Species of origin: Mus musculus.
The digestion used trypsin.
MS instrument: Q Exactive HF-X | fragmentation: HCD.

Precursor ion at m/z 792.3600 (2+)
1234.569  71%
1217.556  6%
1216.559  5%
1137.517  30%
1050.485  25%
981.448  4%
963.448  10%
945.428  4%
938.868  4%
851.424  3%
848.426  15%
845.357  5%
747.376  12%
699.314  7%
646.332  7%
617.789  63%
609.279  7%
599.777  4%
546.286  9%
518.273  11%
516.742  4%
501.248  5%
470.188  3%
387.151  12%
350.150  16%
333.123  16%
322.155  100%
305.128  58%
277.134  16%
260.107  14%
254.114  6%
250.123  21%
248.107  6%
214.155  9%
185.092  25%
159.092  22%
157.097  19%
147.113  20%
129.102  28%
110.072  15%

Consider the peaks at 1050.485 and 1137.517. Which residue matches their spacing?
The distance between the peaks is 87.032, which fits the residue mass of serine (S), 87.032.

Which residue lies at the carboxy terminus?
It is lysine (K).

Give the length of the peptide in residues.
13 residues.

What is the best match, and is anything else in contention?
- WYPSSDTTQQGWK [secure]

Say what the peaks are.
  147.113 y(1)
  518.273 y(4)
  646.332 y(5)
  747.376 y(6)
  848.426 y(7)
  963.448 y(8)
  1050.485 y(9)
  1137.517 y(10)
  1234.569 y(11)
  617.789 y(11)^2
  699.314 y(12)^2
  350.150 b(2)
  129.102 y(1)-18
  501.248 y(4)-17
  516.742 y(9)-18^2
  1216.559 y(11)-18
  609.279 y(11)-17^2
  322.155 a(2)
  157.097 internal PS-28
  185.092 internal PS
  387.151 internal PSSD
  159.092 immonium W
  1217.556 y(11)-18 iso1